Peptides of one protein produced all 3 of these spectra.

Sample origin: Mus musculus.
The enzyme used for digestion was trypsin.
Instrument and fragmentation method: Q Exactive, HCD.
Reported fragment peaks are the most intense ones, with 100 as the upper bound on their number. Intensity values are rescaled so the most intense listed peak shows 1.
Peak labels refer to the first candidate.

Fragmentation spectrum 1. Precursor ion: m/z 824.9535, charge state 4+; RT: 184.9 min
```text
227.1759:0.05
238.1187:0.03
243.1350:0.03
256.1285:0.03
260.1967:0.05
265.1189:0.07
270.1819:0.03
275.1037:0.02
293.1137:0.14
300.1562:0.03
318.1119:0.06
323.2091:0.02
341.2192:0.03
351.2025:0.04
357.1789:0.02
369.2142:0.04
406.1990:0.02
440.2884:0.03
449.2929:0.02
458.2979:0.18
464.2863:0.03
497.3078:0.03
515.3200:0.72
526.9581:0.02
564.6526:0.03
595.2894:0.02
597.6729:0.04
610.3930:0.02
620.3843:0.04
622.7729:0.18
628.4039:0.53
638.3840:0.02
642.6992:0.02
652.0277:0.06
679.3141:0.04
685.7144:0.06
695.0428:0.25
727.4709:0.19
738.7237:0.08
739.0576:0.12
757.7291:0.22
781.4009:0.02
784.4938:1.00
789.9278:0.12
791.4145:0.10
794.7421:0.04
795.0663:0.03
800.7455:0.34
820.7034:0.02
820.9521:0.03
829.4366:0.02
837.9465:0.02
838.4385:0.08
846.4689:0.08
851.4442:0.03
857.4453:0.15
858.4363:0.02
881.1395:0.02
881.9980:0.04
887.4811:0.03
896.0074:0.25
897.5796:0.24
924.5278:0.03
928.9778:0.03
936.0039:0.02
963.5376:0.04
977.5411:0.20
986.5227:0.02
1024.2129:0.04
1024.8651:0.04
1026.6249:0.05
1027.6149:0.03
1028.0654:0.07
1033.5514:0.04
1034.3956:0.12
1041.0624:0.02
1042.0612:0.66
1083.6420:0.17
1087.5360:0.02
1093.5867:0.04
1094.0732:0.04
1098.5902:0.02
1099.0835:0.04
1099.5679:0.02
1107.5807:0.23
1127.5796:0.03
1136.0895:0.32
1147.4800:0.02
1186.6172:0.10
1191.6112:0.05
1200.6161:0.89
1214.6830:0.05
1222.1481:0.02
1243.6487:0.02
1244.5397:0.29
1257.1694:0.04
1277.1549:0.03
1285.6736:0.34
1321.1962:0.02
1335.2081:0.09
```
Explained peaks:
y2+ +IK	260.1967
y4+ +PT	458.2979
y5+ +G	515.3200
y6+ +L	628.4039
y7+ +V	727.4709
y8+ +G	784.4938
y9+ +L	897.5796
y9++	449.2929
y10+ +E	1026.6249
y11+ +G	1083.6420
y12+ +M	1214.6830
y26+++	986.5227
y27+++ +L	1024.2129
b2+ +IL	227.1759
b8+	924.5278
b13++	789.9278
b13+++	526.9581
b14++ +I	846.4689
b14+++	564.6526
b15++ +V	896.0074
b15+++	597.6729
b16++ +Y	977.5411
b16+++	652.0277
b17++ +E	1042.0612
b17+++	695.0428
b18++ +M	1107.5807
b18+++	738.7237
b19++ +G	1136.0895
b19+++	757.7291
b20++ +E	1200.6161
b20+++	800.7455
b21+++ +L	838.4385
b22++ +G	1285.6736
b22+++	857.4453
b23++ +V	1335.2081
y4-H2O+	440.2884
y5-H2O+	497.3078
y6-H2O+	610.3930
b17-NH3++	1033.5514
b19-NH3++	1127.5796
b20-H2O++	1191.6112
b22-NH3++	1277.1549
precursor-NH3++++	820.7034
int. GPT-H2O	238.1187
int. EL	243.1350
int. GPT	256.1285
int. YE-CO	265.1189
int. LGV	270.1819
int. YE-H2O	275.1037
int. YE	293.1137
int. GEL	300.1562
int. EMG	318.1119
int. GELG	357.1789
int. LGPT	369.2142
b18+++ isotope	739.0576
precursor-NH3++++ isotope	820.9521
Proposed peptide: ILLANRNEVFHRDIVYEMGELGVLGPTIK
Chance of being right: 0.99

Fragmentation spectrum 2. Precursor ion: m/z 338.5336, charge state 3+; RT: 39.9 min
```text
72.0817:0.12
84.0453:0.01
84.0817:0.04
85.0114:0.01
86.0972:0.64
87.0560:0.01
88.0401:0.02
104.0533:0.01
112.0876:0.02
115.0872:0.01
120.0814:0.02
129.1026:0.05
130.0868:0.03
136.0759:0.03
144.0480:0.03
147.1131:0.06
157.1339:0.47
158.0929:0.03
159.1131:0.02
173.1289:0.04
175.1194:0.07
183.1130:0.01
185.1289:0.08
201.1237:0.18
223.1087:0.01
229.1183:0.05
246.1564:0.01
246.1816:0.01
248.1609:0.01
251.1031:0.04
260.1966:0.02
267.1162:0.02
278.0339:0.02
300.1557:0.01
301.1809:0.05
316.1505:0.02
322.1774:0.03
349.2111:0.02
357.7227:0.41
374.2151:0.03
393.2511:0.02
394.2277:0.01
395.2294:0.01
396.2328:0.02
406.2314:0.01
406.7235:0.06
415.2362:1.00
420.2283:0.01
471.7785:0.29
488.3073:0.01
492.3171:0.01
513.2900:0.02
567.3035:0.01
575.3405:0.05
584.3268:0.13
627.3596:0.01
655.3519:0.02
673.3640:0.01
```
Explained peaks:
y1+ +R	175.1194
y2+ +A	246.1564
y3+ +Q	374.2151
y5++ +AR	301.1809
y6++ +I	357.7227
y7++ +D	415.2362
y8++ +L	471.7785
b2+ +AL	185.1289
b3+ +D	300.1557
y1-NH3+	158.0929
y4-NH3+	513.2900
y5-NH3+	584.3268
y6-NH3++	349.2111
y7-H2O++	406.2314
y7-NH3++	406.7235
b4-H2O+	395.2294
a2+	157.1339
int. LD-CO	201.1237
int. LD	229.1183
Q-NH3 immonium	84.0453
L/I immonium	86.0972
D immonium	88.0401
R-NH3 immonium	112.0876
Proposed peptide: ALDIARQAR
Chance of being right: 0.99

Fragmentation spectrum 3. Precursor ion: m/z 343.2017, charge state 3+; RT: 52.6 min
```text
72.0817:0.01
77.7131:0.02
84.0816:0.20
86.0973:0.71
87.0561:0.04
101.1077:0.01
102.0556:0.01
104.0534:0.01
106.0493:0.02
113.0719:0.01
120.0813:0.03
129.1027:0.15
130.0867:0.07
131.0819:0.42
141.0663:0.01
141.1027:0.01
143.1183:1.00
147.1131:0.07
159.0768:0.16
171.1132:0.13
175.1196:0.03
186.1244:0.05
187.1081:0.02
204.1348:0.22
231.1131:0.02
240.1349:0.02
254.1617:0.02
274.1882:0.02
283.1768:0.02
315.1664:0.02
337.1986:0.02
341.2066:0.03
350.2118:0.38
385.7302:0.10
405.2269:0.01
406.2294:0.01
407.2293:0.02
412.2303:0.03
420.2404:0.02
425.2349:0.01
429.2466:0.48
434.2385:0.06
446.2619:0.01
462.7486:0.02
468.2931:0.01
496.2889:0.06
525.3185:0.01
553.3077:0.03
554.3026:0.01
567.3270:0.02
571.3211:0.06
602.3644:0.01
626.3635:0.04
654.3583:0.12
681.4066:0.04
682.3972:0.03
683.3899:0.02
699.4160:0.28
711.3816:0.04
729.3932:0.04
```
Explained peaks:
y1+ +K	147.1131
y2+ +G	204.1348
y4+ +IE	446.2619
y5+ +R	602.3644
y6+ +P	699.4160
y6++	350.2118
y7++ +A	385.7302
y8++ +S	429.2466
b2+ +GL	171.1132
y1-H2O+	129.1027
y1-NH3+	130.0867
y2-H2O+	186.1244
y2-NH3+	187.1081
y3-H2O+	315.1664
y6-H2O+	681.4066
y6-H2O++	341.2066
y8-H2O++	420.2404
b3-H2O+	240.1349
a2+	143.1183
precursor-H2O+++	337.1986
int. SA-CO	131.0819
int. SA-H2O	141.0663
int. SA	159.0768
int. PR	254.1617
int. SAPR	412.2303
int. PRIE	496.2889
int. PRIEG	553.3077
K-NH3 immonium	84.0816
L/I immonium	86.0973
K immonium	101.1077
E immonium	102.0556
Proposed peptide: GLSAPRIEGK
Chance of being right: 0.99

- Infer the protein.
  Glutaryl-CoA dehydrogenase, mitochondrial (Gcdh, Q60759).

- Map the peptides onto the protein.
  ILLANRNEVFHRDIVYEMGELGVLGPTIK (83-111), GLSAPRIEGK (244-253), ALDIARQAR (378-386).

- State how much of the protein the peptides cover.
  48 of the 438 residues, or 11%.